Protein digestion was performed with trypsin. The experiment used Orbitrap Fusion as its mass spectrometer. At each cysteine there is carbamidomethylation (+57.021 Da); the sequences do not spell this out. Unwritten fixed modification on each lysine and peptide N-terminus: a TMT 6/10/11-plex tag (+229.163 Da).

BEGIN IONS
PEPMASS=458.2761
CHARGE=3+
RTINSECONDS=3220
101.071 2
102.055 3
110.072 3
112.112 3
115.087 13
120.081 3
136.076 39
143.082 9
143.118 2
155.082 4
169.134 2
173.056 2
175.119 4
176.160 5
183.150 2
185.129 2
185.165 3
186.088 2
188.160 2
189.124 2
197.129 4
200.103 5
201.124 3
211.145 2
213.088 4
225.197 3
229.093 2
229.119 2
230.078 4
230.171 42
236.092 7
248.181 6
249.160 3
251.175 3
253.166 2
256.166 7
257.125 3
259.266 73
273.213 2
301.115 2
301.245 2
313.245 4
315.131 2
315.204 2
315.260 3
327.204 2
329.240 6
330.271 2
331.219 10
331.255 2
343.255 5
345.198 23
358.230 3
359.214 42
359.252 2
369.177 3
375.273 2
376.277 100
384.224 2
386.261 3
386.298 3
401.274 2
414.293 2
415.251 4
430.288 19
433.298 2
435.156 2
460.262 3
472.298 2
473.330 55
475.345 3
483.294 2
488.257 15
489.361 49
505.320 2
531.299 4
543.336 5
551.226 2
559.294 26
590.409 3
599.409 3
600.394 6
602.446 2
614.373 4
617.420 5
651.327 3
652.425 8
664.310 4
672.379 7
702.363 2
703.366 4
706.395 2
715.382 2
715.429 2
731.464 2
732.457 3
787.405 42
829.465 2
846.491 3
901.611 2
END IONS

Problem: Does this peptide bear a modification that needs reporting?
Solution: None to report.

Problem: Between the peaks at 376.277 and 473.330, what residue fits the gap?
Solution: Gap 97.053: proline (P), residue mass 97.053.

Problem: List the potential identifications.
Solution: EEAIDLPK - confident, 99%

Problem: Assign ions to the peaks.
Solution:
376.277 → y1
473.330 → y2
359.214 → b1
488.257 → b2
559.294 → b3
672.379 → b4
787.405 → b5
359.252 → y1-NH3
331.219 → a1
460.262 → a2
531.299 → a3
102.055 → imm E
230.171 → cleaved tag